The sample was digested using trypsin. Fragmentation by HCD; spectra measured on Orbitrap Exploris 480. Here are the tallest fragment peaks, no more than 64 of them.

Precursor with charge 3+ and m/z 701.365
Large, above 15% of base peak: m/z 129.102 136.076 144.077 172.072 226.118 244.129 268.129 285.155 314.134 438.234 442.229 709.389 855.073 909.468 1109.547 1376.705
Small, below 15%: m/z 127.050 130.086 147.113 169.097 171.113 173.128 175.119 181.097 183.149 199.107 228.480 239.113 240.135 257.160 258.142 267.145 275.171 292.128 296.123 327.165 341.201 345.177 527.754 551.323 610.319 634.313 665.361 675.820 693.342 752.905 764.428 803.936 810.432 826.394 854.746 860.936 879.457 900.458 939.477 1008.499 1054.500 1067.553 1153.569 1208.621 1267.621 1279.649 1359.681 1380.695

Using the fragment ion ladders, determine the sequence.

Precursor at m/z 701.365 and 3+, hence neutral mass 2101.073 Da.

In the y series, reading runs from the C-terminus and begins at water plus a proton (19.018):
y1 147.113: +128.095 = K
y2 275.171: +128.058 = Q
y3 438.234: +163.063 = Y
y4 551.323: +113.089 = L/I
y5 665.361: +114.038 = N
y6 764.428: +99.067 = V
y7 879.457: +115.029 = D
y8 1008.499: +129.042 = E
y9 1109.547: +101.048 = T
y10 1208.621: +99.074 = V
y11 1279.649: +71.028 = A
y12 1376.705: +97.056 = P
Subtracting the last y ion from MH+: 725.38 = an unresolved gap

b ions: N-terminus first, starting mass one proton (1.007):
b2 172.072: +171.065 = possibly G + N (order not shown)
b3 285.155: +113.083 = L/I

Between the cleavages of b 285.155 and y 1376.705, by the precursor mass: 441.23 = an unresolved gap

What the steps support is (171.065 Da)L(441.23 Da)PAVTEDVNLYQK; they leave the rest open. L is written for L/I.

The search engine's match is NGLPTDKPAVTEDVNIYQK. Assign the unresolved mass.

171.065 = NG (calculated 171.064)
441.23 = PTDK (calculated 441.222)
Total: 2101.069 Da calculated, 2101.073 Da from the precursor.

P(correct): 0.99
Identified fragments: 129.102 [y(1)-H2O], 130.086 [y(1)-NH3], 136.076 [immonium Y], 144.077 [a(2)], 147.113 [y(1)], 169.097 [internal-PA], 171.113 [internal-GL], 172.072 [b(2)], 181.097 [internal-PT-H2O], 199.107 [internal-PT], 244.129 [internal-DK], 257.160 [a(3)], 258.142 [y(2)-NH3], 267.145 [b(3)-H2O], 268.129 [b(3)-NH3], 275.171 [y(2)], 285.155 [b(3)], 292.128 [internal-YQ], 296.123 [internal-PTD-H2O], 314.134 [internal-PTD], 327.165 [internal-TDK-H2O], 345.177 [internal-TDK], 438.234 [y(3)], 442.229 [internal-PTDK], 551.323 [y(4)], 610.319 [internal-PTDKPA], 665.361 [y(5)], 752.905 [y(13)++], 764.428 [y(6)], 860.936 [y(15)++], 879.457 [y(7)], 900.458 [y(16)-H2O++], 909.468 [y(16)++], 1008.499 [y(8)], 1109.547 [y(9)], 1208.621 [y(10)], 1279.649 [y(11)], 1359.681 [y(12)-NH3], 1376.705 [y(12)]